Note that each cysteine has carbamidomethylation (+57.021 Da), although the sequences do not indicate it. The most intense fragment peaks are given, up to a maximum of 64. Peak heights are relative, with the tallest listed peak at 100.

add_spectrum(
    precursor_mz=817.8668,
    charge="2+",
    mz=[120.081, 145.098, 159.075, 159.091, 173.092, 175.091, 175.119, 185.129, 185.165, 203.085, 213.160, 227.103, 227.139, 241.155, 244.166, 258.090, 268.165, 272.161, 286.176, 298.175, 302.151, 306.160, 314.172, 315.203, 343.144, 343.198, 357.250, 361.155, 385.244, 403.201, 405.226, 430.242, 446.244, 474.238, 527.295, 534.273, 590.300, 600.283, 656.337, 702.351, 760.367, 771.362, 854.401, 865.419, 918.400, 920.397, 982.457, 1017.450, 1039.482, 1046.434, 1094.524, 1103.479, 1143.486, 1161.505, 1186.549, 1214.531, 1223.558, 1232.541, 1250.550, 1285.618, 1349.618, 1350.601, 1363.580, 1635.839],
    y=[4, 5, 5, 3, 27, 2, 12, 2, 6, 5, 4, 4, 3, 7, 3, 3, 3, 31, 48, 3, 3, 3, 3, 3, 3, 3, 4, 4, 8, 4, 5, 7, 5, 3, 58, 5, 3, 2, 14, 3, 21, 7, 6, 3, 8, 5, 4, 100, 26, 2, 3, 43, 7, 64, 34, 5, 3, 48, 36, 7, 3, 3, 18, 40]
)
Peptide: TGIMAGSPCPEEVMR, high, 99%
Precursor error: -4.4 ppm; Matched intensity: 44%; Bonds covered: 11 of 14; Protein match: Long-chain-fatty-acid--CoA ligase (fadD, A0ABY3YXM3); Taxon: Streptomyces rimosus; Residues the ladder does not order: T1-G2, G6-S7, P10-E11
Fragment assignments: 1017.450 (y(8)+) | 1161.505 (y(10)+) | 1232.541 (y(11)+) | 272.161 (b(3)+) | 760.367 (y(6)+) | 1363.580 (y(12)+) | 175.119 (y(1)+) | 1143.486 (y(10)-H2O+) | 446.244 (a(5)+) | 920.397 (y(7)+) | 1214.531 (y(11)-H2O+) | 203.085 (int. MA) | 405.226 (y(3)+) | 159.075 (b(2)+) | 534.273 (y(4)+) | 227.103 (int. PE) | 403.201 (b(4)+) | 244.166 (a(3)+) | 258.090 (int. PC) | 306.160 (y(2)+) | 474.238 (b(5)+) | 600.283 (b(7)-H2O+) | 175.091 (int. MA-CO)

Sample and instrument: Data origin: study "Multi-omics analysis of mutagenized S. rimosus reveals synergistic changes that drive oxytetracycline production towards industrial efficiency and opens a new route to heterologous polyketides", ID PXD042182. The sample comes from Streptomyces rimosus subsp. rimosus. The sample: material: cells. Proteins were cut into peptides with trypsin. Analysis was carried out on Q Exactive HF. Fragments with a clear isotope pattern were recalculated as singly charged ions.